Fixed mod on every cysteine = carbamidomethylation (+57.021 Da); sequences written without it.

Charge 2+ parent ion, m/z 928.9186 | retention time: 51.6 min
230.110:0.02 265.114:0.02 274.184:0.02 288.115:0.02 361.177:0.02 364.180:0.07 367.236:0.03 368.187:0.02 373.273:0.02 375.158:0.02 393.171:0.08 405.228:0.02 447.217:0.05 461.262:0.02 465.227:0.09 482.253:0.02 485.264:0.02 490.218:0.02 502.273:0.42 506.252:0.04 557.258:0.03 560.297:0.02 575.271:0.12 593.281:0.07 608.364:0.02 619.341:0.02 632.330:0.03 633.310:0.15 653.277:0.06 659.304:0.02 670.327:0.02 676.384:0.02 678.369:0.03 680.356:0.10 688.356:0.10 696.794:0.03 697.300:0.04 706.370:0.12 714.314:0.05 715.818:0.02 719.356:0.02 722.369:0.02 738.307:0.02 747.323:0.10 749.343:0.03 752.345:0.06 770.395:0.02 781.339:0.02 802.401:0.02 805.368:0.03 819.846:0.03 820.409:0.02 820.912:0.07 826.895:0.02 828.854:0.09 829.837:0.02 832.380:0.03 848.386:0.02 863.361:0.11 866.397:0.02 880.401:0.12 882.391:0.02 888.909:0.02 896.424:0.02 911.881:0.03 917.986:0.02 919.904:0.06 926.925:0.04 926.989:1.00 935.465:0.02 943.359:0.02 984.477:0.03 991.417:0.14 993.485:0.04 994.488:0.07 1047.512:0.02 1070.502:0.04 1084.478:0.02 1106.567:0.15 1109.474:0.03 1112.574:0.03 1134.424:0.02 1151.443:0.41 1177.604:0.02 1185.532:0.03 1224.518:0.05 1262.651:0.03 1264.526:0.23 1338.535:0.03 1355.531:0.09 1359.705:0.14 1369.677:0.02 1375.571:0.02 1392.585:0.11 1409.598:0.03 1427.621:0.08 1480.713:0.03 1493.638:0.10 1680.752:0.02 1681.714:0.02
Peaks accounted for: 274.184 -> y2+ +VR, 405.228 -> y3+ +M, 502.273 -> y4+ +P, 633.310 -> y5+ +M, 863.361 -> y7+ +DD, 991.417 -> y8+ +Q, 1151.443 -> y9+ +C, 1264.526 -> y10+ +L, 1392.585 -> y11+ +Q, 696.794 -> y11++, 1493.638 -> y12+ +T, 747.323 -> y12++, 828.854 -> y13++ +Y, 364.180 -> b3+ +SLY, 465.227 -> b4+ +T, 593.281 -> b5+ +Q, 706.370 -> b6+ +L, 866.397 -> b7+ +C, 1109.474 -> b9+ +QD, 1224.518 -> b10+ +D, 1355.531 -> b11+ +M, 1134.424 -> y9-NH3+, 1375.571 -> y11-NH3+, 738.307 -> y12-H2O++, 819.846 -> y13-H2O++, 447.217 -> b4-H2O+, 575.271 -> b5-H2O+, 688.356 -> b6-H2O+, 848.386 -> b7-H2O+, 1338.535 -> b11-NH3+, 678.369 -> a6+, 919.904 -> precursor-H2O++, 230.110 -> int TQ, 265.114 -> int YT, 375.158 -> int YTQ-H2O, 393.171 -> int YTQ, 506.252 -> int LYTQ, 697.300 -> y11++ isotope
Putative peptide: SLYTQLCQDDMPMVR (99%)
Mods: only the fixed ones
Elemental formula: C77H125N21O26S3
Mass error: -2.2 ppm
Backbone bonds with an ion: 12 of 14
Order taken from the database: S1-L2, V14-R15

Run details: Material from Arabidopsis thaliana was analysed. The sample: extract: IgG bead affinity purification, in-gel tryptic digest. Protein digestion was performed with trypsin. Acquisition was done on maXis.